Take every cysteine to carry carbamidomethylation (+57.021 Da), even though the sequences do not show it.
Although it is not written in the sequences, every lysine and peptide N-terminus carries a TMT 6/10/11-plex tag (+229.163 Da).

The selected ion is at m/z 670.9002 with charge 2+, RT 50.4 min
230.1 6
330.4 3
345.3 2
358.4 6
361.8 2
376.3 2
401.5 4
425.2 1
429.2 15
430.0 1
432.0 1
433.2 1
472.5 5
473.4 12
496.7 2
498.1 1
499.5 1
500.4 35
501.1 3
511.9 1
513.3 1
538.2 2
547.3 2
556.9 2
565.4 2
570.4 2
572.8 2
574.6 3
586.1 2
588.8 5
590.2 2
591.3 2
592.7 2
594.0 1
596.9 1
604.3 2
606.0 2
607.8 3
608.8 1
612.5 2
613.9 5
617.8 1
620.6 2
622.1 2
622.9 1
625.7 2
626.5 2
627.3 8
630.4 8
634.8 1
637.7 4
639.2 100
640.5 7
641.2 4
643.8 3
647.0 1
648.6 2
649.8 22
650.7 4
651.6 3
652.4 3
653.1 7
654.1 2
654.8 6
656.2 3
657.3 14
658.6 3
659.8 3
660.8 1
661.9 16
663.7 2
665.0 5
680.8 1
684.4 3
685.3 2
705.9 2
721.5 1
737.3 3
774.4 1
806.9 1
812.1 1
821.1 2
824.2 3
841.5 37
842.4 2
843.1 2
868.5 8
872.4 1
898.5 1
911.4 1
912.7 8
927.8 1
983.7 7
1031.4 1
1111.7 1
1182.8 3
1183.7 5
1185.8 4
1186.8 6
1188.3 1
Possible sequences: {"QAAPSPSPK": "98%"}
Mods: only the fixed ones; Molecular formula: C54[13C]8H103N13[15N]2O17; Error: -0.5 ppm; Bond coverage: 5 of 8; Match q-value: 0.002; Protein match: C2H2-type domain-containing protein (PAPYR_4384, A0ABQ8UMF1); Observed mass: 1339.786 Da; Stretches of unproven order: P4-S5, P6-S7, P8-K9
Explained peaks: 473.4 is y2, 657.3 is y4, 841.5 is y6, 912.7 is y7, 983.7 is y8, 429.2 is b2, 500.4 is b3, 684.4 is b5, 868.5 is b7, 640.5 is y4-NH3, 330.4 is a1, 401.5 is a2, 661.9 is prec-H2O++, 842.4 is y6 13C

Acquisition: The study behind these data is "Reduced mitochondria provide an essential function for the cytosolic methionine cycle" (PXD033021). Material from Paratrimastix pyriformis was analysed. Experimental condition: material: cells; tmt channels: differential centrifugation subcellular fractions (LOPIT). Proteins were subjected to digestion with trypsin. The instrument in this experiment was Orbitrap Fusion; ions were fragmented by CID. Fragment m/z values are accurate only to about 0.5.